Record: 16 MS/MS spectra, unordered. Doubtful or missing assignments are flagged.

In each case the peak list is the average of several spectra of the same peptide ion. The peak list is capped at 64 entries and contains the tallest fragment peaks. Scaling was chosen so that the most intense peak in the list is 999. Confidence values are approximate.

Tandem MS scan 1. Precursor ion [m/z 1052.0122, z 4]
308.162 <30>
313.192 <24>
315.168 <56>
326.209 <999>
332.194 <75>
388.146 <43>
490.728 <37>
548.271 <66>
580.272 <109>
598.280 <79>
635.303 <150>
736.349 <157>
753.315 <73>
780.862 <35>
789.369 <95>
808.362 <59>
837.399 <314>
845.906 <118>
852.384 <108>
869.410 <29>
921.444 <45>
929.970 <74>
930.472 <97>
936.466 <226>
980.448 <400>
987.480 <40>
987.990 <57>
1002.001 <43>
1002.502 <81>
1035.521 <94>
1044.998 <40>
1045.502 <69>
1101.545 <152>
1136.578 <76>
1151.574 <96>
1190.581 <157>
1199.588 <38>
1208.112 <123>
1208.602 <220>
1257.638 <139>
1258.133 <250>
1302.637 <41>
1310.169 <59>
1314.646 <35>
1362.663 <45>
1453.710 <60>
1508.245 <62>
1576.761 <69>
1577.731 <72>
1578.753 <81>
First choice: TAEGGAEHVQPITGDNIVN(+0.98)VLDDFRQAGYTVVTTSSEQGK, 0.98
Modified residues: deamidation on N19; Monoisotopic mass: 4204.0196 Da
Peaks accounted for:
y3	332.194
y5	548.271
y6	635.303
y7	736.349
y8	837.399
y9	936.466
y10	1035.521
y11	1136.578
y17++	929.970
y18++	987.480
y19++	1044.998
y20++	1101.545
y22++	1208.602
y23++	1258.133
y24++	1314.646
y28++	1508.245
y32+++	1151.574
b8	753.315
b9	852.384
b10	980.448
b10++	490.728
b12	1190.581
b16	1577.731
b16++	789.369
b17++	845.906
b20++	1002.502
b28++	1453.710
y3-NH3	315.168
y17-NH3++	921.444
y22-H2O++	1199.588
y25-H2O++	1362.663
b16-NH3++	780.862
b30-H2O++	1576.761
int(TGDN)	388.146
int(PITGDN)	598.280
y17++ 13C	930.472
y18++ 13C	987.990
y19++ 13C	1045.502
b16 13C	1578.753

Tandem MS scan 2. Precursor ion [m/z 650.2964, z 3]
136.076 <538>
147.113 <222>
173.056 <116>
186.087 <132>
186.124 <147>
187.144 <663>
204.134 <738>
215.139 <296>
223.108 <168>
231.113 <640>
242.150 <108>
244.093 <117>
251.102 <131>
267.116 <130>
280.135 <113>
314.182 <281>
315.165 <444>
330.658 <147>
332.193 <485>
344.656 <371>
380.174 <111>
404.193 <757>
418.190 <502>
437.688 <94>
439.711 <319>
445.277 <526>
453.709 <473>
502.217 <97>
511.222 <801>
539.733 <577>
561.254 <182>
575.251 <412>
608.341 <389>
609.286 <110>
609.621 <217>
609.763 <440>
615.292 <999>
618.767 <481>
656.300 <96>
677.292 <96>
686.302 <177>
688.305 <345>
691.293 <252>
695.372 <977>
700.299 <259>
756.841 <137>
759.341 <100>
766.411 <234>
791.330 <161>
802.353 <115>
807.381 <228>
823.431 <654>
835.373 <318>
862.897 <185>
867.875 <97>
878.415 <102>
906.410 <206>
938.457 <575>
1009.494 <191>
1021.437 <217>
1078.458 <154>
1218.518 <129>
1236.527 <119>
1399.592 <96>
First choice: TLMYEFN(+0.98)HSHPSEVEK, 0.90
Modified residues: deamidation on N7; Monoisotopic mass: 1947.8673 Da
Peaks accounted for:
y1	147.113
y11++	656.300
y13++	802.353
y14++	867.875
b2	215.139
a2	187.144
imm Y	136.076

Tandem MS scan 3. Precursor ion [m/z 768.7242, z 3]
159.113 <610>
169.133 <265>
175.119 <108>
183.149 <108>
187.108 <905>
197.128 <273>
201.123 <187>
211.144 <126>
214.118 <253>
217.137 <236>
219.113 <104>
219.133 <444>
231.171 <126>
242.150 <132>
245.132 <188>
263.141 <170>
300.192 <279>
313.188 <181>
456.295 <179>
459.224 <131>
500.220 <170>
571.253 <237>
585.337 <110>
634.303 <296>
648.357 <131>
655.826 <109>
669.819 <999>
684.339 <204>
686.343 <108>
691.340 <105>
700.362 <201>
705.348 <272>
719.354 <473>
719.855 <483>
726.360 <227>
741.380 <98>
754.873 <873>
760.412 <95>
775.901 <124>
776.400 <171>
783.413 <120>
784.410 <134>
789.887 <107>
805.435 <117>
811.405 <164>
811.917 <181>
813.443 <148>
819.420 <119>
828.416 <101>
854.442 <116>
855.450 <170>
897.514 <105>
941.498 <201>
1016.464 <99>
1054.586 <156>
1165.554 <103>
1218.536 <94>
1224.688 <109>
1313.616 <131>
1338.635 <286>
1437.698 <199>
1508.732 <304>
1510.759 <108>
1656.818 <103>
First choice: SVLPVFDTAAIHAEDAVAFMLS, 0.60
Peaks accounted for:
y2	219.133
b2	187.108
b3	300.192
b16++	819.420
y2-H2O	201.123
a2	159.113

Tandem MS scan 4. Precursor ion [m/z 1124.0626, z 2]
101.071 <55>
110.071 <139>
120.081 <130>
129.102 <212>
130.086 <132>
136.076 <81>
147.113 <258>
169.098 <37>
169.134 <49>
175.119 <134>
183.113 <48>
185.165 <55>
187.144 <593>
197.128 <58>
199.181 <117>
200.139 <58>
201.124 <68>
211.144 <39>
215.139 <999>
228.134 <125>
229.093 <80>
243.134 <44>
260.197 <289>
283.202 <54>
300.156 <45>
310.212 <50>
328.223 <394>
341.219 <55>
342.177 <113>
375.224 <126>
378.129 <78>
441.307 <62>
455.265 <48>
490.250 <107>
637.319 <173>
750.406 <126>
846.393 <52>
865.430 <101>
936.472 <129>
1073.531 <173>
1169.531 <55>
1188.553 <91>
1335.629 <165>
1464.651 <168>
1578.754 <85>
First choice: TLILN(+0.98)NLEFDHADIFDDLK, 0.85; alternatively TLILNN(+0.98)LEFDHADIFDDLK, 0.10
Same sequence; the site is what is uncertain.
Modified residues: deamidation on N5; Monoisotopic mass: 2246.1107 Da
Peaks accounted for for the first candidate:
y1	147.113
y2	260.197
y3	375.224
y4	490.250
y5	637.319
y6	750.406
y7	865.430
y8	936.472
y9	1073.531
y10	1188.553
y11	1335.629
y14++	846.393
b2	215.139
b3	328.223
b4	441.307
y1-H2O	129.102
y1-NH3	130.086
b2-H2O	197.128
b3-H2O	310.212
a2	187.144
int(NL-CO)	200.139
int(NL)	228.134
int(LE)	243.134
int(ADI)	300.156
int(FDD)	378.129
imm H	110.071
imm F	120.081

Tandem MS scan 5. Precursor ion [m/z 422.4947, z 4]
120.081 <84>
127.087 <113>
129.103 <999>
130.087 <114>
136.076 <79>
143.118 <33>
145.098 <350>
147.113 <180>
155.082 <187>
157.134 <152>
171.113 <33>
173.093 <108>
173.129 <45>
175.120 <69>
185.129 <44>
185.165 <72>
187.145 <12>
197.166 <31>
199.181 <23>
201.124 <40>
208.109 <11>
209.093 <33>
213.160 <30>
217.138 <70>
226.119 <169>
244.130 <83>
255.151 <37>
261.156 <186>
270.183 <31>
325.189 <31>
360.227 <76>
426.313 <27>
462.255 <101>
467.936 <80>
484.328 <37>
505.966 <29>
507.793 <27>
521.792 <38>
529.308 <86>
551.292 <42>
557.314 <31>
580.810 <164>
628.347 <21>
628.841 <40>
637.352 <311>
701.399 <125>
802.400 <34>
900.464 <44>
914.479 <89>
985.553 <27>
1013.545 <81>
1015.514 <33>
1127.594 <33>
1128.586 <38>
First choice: TALKLGMDRDIIVNK, 0.99
Modified residues: none; Monoisotopic mass: 1685.9498 Da
Peaks accounted for:
y1	147.113
y2	261.156
y3	360.227
y10++	580.810
y11++	637.352
y12+++	467.936
y14+++	529.308
b2	173.093
b10++	551.292
y1-H2O	129.103
y1-NH3	130.087
y2-NH3	244.130
y11-H2O++	628.347
y11-NH3++	628.841
b2-H2O	155.082
a2	145.098
int(LG-CO)	143.118
int(AL-CO)	157.134
int(LG)	171.113
int(AL)	185.129
int(IV-CO)	185.165
int(IV)	213.160
int(ALKL)	426.313

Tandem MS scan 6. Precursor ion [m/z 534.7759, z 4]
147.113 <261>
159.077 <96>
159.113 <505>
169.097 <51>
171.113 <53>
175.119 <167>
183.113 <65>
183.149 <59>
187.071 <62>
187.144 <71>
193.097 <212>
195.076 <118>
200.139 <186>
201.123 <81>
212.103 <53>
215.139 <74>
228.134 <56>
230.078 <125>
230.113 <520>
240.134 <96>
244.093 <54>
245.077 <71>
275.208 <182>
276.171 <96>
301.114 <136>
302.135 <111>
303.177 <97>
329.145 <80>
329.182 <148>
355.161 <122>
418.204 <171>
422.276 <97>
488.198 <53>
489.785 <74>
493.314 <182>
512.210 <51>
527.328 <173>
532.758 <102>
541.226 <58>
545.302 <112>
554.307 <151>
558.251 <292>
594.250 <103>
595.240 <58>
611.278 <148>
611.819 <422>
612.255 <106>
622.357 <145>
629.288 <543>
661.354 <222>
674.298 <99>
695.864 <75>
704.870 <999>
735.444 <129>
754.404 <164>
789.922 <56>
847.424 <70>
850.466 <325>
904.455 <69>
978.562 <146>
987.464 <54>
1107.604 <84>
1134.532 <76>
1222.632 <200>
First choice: TQVNN(+0.98)AVSVDEKDIEAFKK, 0.70; alternatively TQVN(+0.98)NAVSVDEKDIEAFKK, 0.30
Same sequence; the site is what is uncertain.
Peaks accounted for for the first candidate:
y1	147.113
y2	275.208
y3	422.276
y4	493.314
y5	622.357
y6	735.444
y7	850.466
y8	978.562
y8++	489.785
y9	1107.604
y9++	554.307
y10	1222.632
y10++	611.819
y11++	661.354
y12++	704.870
y13++	754.404
y14++	789.922
y16++	904.455
b2	230.113
b3	329.182
b5	558.251
b6	629.288
y9-H2O++	545.302
y12-H2O++	695.864
b2-H2O	212.103
b5-NH3	541.226
b6-H2O	611.278
int(N(+0.98)A-CO)	159.077
int(AV)	171.113
int(N(+0.98)A)	187.071
int(QV-CO)	200.139
int(QV)	228.134
int(NN(+0.98))	230.078
int(DE)	245.077
int(FK)	276.171
int(NN(+0.98)A)	301.114
int(SVD)	302.135
int(VNN(+0.98))	329.145
int(DEKD)	488.198

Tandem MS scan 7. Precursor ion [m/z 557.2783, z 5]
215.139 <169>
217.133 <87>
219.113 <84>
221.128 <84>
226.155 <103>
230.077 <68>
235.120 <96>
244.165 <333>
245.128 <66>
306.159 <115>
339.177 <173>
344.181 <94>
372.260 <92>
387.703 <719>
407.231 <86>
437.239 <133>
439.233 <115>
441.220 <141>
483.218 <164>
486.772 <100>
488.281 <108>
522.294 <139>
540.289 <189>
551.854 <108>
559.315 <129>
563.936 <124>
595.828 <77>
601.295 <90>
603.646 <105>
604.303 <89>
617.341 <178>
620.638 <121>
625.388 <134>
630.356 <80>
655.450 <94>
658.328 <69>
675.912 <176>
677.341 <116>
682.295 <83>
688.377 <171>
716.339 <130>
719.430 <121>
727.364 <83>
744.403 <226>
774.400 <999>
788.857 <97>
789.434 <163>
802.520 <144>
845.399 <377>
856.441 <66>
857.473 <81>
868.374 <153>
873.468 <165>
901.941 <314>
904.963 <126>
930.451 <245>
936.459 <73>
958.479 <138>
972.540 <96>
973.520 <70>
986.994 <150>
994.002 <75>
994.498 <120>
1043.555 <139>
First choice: TLEWATSSPPPFYN(+0.98)FAVVPHVHER, 0.90
Modified residues: deamidation on N14; Monoisotopic mass: 2781.3551 Da
Peaks accounted for:
y3	441.220
y4	540.289
y5	677.341
y5++	339.177
y6	774.400
y6++	387.703
y7	873.468
y7++	437.239
y8	972.540
y8++	486.772
y9++	522.294
y10++	595.828
b2	215.139
b3	344.181
b5	601.295
y7-NH3	856.441
int(PPPF)	439.233

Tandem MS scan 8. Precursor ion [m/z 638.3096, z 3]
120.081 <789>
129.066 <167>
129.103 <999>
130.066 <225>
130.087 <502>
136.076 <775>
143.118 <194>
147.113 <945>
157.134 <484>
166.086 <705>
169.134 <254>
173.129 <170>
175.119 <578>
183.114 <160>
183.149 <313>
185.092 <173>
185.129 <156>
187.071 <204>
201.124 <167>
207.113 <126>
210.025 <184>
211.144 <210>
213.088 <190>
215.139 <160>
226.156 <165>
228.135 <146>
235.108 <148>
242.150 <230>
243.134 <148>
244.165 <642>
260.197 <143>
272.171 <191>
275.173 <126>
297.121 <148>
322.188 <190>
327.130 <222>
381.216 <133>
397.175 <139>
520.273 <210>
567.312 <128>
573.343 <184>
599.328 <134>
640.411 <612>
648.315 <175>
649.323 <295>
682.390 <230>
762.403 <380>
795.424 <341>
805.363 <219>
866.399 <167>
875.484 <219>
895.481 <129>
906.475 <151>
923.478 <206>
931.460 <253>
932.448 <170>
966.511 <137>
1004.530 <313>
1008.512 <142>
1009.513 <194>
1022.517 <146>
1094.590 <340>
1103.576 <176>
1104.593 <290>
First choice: SRPIVEPDN(+0.98)VPMDMSPK, 0.90
Modified residues: deamidation on N9; Monoisotopic mass: 1911.9070 Da
Peaks accounted for:
y1	147.113
y2	244.165
y7	805.363
b6	682.390
b9	1009.513
y1-H2O	129.103
y1-NH3	130.087
y2-H2O	226.156
b7-NH3	762.403
b7-H2O++	381.216

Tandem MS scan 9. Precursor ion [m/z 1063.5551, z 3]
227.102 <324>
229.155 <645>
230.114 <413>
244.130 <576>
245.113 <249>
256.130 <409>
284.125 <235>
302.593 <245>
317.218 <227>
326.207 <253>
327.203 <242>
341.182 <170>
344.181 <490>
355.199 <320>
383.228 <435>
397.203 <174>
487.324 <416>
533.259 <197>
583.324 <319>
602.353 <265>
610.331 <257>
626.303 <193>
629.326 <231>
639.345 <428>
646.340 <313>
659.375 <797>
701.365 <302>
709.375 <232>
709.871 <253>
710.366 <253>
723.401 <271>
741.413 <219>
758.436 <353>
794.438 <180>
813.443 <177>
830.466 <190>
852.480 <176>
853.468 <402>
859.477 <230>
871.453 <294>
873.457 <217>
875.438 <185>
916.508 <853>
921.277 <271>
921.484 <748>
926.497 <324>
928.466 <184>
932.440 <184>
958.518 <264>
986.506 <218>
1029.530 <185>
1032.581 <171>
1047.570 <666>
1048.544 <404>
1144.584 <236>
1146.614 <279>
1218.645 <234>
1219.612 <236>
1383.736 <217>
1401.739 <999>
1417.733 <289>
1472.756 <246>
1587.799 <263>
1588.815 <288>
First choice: TTTTQLLAQW(+15.99)SQLLGEPSAVMGTVGN(+0.98)GLLGK, 0.95; alternatively TTTTQLLAQWSQLLGEPSAVM(+15.99)GTVGN(+0.98)GLLGK, 0.05
Same sequence; the site is what is uncertain.
Modified residues: oxidation on W10 and deamidation on N26; Monoisotopic mass: 3187.6435 Da
Peaks accounted for for the first candidate:
y3	317.218
y5	487.324
y6	602.353
y7	659.375
y8	758.436
y9	859.477
y10	916.508
y11	1047.570
y12	1146.614
y15	1401.739
y15++	701.365
y17	1587.799
b5	533.259
b6	646.340
b8	830.466
b9	958.518
y11-H2O	1029.530
y15-H2O	1383.736
b6-NH3	629.326
b7-H2O	741.413
b8-NH3	813.443
int(PSA)	256.130
int(GEP)	284.125
int(PSAV)	355.199
int(LGEP)	397.203
y17 13C	1588.815

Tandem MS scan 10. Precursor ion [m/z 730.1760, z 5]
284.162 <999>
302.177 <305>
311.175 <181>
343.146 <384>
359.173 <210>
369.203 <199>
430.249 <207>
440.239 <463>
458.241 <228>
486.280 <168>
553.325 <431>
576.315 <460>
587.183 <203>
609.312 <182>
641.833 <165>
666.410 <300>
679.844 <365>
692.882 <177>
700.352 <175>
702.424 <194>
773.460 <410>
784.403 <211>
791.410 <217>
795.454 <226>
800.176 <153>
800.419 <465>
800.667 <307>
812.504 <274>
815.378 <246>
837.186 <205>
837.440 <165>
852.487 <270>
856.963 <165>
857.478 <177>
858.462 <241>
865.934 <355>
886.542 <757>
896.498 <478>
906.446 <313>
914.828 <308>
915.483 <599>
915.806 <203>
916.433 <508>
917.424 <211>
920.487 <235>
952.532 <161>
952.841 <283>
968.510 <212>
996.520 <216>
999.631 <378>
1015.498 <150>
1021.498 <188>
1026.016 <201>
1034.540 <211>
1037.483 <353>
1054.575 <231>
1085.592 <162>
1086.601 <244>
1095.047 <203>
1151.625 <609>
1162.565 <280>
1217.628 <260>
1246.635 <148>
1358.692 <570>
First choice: STIFPN(+0.98)MIGLTIAVHN(+0.98)GRQHVPVFVTDEMVGHK, 0.90
Modified residues: deamidation on N6 and deamidation on N16; Monoisotopic mass: 3645.8436 Da
Peaks accounted for:
y6	700.352
y7	815.378
y8	916.433
y9	1015.498
y10	1162.565
y12	1358.692
y12++	679.844
y17++	968.510
y18++	1026.016
y25+++	914.828
y26+++	952.532
y28+++	1034.540
b3	302.177
b3-H2O	284.162
y8 13C	917.424

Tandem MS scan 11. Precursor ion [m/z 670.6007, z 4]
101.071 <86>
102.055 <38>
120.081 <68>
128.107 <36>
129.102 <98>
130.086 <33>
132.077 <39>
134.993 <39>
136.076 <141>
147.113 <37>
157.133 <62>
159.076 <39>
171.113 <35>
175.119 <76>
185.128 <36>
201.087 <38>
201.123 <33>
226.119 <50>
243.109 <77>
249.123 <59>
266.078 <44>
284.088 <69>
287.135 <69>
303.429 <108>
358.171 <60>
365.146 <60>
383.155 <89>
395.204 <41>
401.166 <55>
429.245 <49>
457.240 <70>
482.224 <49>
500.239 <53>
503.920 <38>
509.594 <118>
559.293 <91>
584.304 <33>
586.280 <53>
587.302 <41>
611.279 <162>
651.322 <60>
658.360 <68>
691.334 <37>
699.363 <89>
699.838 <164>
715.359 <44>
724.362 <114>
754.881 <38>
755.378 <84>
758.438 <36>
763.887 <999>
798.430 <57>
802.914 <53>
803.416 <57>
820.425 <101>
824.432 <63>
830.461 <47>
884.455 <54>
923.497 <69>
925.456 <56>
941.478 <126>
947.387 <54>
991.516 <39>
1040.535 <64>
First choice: TGQAVELVNQLPQELNDNQRREK, 0.99
Modified residues: none; Monoisotopic mass: 2678.3736 Da
Peaks accounted for:
y1	147.113
y6	830.461
y10++	651.322
y11++	715.359
y12++	763.887
y12+++	509.594
y13++	820.425
y14++	884.455
y15++	941.478
b2	159.076
b3	287.135
b4	358.171
b5	457.240
b6	586.280
b7	699.363
b8	798.430
b10	1040.535
y1-H2O	129.102
y1-NH3	130.086
y12-H2O++	754.881
y12-NH3++	755.378
a5	429.245
int(AV)	171.113
int(PQ)	226.119
int(NQ)	243.109
imm Q	101.071
imm E	102.055

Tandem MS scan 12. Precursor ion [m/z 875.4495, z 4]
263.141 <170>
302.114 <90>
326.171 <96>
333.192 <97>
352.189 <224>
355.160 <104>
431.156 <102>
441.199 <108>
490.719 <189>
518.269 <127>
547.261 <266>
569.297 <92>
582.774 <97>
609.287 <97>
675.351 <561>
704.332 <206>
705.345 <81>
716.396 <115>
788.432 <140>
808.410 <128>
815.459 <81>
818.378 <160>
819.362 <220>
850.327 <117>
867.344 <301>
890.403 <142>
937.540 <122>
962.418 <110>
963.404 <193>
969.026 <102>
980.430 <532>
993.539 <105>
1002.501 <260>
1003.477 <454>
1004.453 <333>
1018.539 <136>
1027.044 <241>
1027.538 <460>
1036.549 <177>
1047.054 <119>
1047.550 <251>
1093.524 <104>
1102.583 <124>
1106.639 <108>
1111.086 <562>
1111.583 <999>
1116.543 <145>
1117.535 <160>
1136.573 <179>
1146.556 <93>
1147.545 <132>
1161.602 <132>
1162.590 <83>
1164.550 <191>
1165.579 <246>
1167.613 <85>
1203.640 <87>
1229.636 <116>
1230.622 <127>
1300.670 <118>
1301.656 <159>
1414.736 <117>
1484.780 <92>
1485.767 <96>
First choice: TFNC(+57.02)GVGMIIALPAPEVDKALALLNAN(+0.98)GENAWK, 0.98
Modified residues: carbamidomethylation on C4 and deamidation on N27; Monoisotopic mass: 3497.7687 Da
Peaks accounted for:
y2	333.192
y4	518.269
y6	704.332
y7	819.362
y8	890.403
y9	1004.453
y10	1117.535
y11	1230.622
y12	1301.656
y13	1414.736
y14	1485.767
y19++	1027.538
y21++	1111.583
y23++	1203.640
b8	867.344
b9	980.430
b10	1093.524
b11	1164.550
y19-H2O++	1018.539
y21-H2O++	1102.583
b8-NH3	850.327
b9-H2O	962.418
b9-NH3	963.404
b11-H2O	1146.556
b11-NH3	1147.545
a11	1136.573
int(PEV)	326.171
int(PEVD)	441.199
int(PEVDK)	569.297
int(PAPEVD)	609.287
y6 13C	705.345

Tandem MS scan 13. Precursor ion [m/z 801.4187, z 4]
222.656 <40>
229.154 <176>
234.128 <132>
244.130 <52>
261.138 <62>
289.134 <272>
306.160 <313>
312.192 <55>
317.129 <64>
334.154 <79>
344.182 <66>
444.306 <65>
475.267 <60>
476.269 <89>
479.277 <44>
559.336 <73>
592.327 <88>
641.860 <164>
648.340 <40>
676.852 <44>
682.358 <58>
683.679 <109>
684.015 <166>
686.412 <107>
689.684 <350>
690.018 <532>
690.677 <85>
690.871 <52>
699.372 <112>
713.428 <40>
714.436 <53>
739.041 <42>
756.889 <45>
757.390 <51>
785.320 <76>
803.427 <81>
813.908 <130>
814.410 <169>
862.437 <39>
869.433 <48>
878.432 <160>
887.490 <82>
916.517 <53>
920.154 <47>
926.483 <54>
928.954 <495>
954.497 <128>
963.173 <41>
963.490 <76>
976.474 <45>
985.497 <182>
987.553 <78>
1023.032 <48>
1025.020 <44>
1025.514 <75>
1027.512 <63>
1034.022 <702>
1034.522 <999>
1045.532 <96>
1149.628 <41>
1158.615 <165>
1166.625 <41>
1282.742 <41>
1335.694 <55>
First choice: TIDDPRFSIIHGPFSALGEYVADRDLIGK, 0.90
Modified residues: none; Monoisotopic mass: 3201.6459 Da
Peaks accounted for:
y8	887.490
y10	1149.628
y12	1335.694
y18++	954.497
y19++	1023.032
y19+++	682.358
y25+++	920.154
b9	1045.532
b10	1158.615
b11++	648.340
b12++	676.852
b19++	1027.512
b16-NH3++	869.433
int(PRFSII)	714.436

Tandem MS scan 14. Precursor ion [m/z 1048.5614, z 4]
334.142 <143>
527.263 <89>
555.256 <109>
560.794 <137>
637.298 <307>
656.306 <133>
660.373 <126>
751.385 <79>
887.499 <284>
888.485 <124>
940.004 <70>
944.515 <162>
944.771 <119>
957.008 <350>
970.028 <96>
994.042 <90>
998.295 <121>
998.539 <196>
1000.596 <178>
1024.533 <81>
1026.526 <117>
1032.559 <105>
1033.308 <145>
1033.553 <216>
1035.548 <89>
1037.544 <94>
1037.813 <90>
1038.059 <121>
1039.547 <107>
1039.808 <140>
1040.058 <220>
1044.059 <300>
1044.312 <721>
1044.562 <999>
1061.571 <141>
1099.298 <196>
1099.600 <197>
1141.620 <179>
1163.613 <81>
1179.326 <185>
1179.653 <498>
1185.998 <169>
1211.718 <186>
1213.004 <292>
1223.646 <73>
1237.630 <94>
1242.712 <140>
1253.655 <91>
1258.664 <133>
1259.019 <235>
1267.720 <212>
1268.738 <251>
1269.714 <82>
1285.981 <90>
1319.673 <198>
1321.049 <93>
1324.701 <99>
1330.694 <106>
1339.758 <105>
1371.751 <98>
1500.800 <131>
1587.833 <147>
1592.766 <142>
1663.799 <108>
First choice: TTNTHTLQIEEILELLPHRFPFLLVDRVLDFEEGR, 0.60
Peaks accounted for:
y5	637.298
y9++	560.794
y28+++	1141.620
y29+++	1179.326
y30+++	1213.004
b5	555.256
b6	656.306
b7-H2O	751.385
b18-H2O++	1033.553
a5	527.263
p-H2O++++	1044.059
p-NH3++++	1044.312
p-NH3++++ 13C	1044.562
y29+++ 13C	1179.653

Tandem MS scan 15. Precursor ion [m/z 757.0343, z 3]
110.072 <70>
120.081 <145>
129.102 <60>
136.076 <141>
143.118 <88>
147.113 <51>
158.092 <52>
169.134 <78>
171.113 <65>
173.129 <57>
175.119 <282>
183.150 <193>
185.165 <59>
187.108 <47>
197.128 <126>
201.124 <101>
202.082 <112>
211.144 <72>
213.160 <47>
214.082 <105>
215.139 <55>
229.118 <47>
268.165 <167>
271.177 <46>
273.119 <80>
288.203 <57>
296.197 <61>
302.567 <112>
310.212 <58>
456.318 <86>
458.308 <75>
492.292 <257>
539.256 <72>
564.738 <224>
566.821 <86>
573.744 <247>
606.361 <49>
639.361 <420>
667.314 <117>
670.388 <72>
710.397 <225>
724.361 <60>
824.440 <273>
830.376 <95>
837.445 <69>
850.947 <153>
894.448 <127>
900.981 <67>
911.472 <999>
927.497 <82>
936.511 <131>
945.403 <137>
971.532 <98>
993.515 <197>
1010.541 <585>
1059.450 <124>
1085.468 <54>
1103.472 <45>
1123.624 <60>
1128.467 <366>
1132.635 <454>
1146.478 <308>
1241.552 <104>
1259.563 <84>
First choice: (+42.01)-STLGHQYDN(+0.98)SLVSNAFGFLR, 0.65; alternatively (+42.01)-STLGHQ(+0.98)YDNSLVSNAFGFLR, 0.30
Same sequence; the site is what is uncertain.
Peaks accounted for for the first candidate:
y1	175.119
y2	288.203
y4	492.292
y5	639.361
y6	710.397
y7	824.440
y8	911.472
y9	1010.541
y10	1123.624
b10	1146.478
b10++	573.744
b11	1259.563
y1-NH3	158.092
y2-NH3	271.177
y8-NH3	894.448
y9-NH3	993.515
b10-H2O	1128.467
b10-H2O++	564.738
b11-H2O	1241.552
int(LG-CO)	143.118
int(LG)	171.113
int(SL-CO)	173.129
int(LV-CO)	185.165
int(VS)	187.108
int(TL-H2O)	197.128
int(SL)	201.124
int(SN)	202.082
int(LV)	213.160
int(TL)	215.139
int(SNA)	273.119
imm H	110.072
imm F	120.081
imm Y	136.076

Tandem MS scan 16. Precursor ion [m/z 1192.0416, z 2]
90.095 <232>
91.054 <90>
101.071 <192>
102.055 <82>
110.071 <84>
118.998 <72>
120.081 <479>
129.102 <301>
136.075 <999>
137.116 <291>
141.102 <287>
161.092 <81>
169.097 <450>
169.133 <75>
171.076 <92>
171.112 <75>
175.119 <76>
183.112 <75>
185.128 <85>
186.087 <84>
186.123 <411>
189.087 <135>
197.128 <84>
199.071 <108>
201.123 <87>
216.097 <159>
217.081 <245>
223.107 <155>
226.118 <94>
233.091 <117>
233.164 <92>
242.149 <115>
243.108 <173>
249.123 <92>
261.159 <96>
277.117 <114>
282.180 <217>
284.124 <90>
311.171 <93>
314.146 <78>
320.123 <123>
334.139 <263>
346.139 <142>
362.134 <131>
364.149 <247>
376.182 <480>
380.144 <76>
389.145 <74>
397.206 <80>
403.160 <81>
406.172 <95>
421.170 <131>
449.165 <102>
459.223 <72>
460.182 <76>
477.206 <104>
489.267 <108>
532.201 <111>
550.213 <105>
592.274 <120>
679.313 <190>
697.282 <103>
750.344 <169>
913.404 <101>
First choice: TSYSEFLSQLAN(+0.98)QYASC(+57.02)LKGD, 0.90
Modified residues: deamidation on N12 and carbamidomethylation on C17; Monoisotopic mass: 2382.0686 Da
Peaks accounted for:
y5	592.274
y6	679.313
y7	750.344
y8	913.404
b2	189.087
b2-H2O	171.076
b3-H2O	334.139
b4-H2O	421.170
b5-H2O	550.213
b6-H2O	697.282
a2	161.092
int(SEF-H2O)	346.139
int(YSE-H2O)	362.134
int(SEF)	364.149
int(YSE)	380.144
imm Q	101.071
imm E	102.055
imm F	120.081
imm Y	136.075

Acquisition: The specimen is from Escherichia coli. Fragmentation mode: HCD.